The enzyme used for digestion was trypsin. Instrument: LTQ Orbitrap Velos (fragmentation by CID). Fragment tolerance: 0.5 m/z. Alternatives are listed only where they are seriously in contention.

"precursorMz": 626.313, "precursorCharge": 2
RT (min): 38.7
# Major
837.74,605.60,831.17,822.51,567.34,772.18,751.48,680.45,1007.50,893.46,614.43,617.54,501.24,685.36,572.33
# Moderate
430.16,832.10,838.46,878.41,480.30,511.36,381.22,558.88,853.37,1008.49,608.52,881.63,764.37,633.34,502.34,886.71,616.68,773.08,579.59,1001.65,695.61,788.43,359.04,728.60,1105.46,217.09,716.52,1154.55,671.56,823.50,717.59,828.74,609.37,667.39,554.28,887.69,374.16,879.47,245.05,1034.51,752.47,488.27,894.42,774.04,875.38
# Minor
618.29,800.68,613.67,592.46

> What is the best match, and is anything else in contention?
DDQAAALSVYAK
Estimated confidence: 0.99

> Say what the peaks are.
y3+ (381.22), y4+ (480.30), y5+ (567.34), y6+ (680.45), y7+ (751.48), y8+ (822.51), y9+ (893.46), y10++ (511.36), b3+ (359.04), b4+ (430.16), b5+ (501.24), b6+ (572.33), b7+ (685.36), b10+ (1034.51), b11+ (1105.46), b6-H2O+ (554.28), b7-H2O+ (667.39), b9-H2O+ (853.37), precursor-H2O++ (617.54), b5+ isotope (502.34), y7+ isotope (752.47), y8+ isotope (823.50), y9+ isotope (894.42)

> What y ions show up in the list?
y3, y4, y5, y6, y7, y8, y9 and y10.

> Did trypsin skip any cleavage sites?
No.

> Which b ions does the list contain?
b3, b4, b5, b6, b7, b10 and b11.